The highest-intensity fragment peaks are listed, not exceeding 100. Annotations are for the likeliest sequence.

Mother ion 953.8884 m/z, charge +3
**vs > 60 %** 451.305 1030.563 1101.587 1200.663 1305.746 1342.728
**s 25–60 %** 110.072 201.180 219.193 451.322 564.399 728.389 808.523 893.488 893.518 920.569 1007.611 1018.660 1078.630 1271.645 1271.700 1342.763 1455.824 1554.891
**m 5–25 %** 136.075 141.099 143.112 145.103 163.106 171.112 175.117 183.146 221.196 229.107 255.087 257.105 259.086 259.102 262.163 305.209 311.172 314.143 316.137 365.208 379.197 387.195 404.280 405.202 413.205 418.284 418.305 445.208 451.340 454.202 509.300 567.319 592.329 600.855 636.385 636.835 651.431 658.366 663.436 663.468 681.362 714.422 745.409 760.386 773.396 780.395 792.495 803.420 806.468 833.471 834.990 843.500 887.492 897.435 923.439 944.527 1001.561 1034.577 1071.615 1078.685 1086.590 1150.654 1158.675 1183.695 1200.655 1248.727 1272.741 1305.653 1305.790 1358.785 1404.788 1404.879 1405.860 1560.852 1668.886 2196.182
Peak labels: 451.322 y1 | 564.399 y2 | 663.468 y3 | 920.569 y5 | 1007.611 y6 | 1078.630 y7 | 1248.727 y9 | 1305.790 y10 | 509.300 b2 | 893.518 b6 | 1030.563 b7 | 1101.587 b8 | 1200.663 b9 | 1271.700 b10 | 1342.728 b11 | 1455.824 b12 | 1554.891 b13 | 806.468 b14(2+) | 1034.577 b19(2+) | 110.072 imm(H)
Candidates, best first:
* [+304.2054]-FGAAELHAVAALVGGIASQEVIK[+304.2054] (99%)
Elemental formula: C116[13C]14H215N33[15N]2O36
Bonds covered: 17 of 22
Residues the ladder does not order: F1-G2, A3-L6, G15-I16

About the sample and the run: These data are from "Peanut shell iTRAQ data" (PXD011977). This sample is of Arachis hypogaea origin. Experimental condition: run type: fraction series; material: shell; extract: high-pH reversed-phase peptide fraction; itraq channels: mixed treatment conditions. Protease for the digest: trypsin. Analysis was carried out on TripleTOF 5600.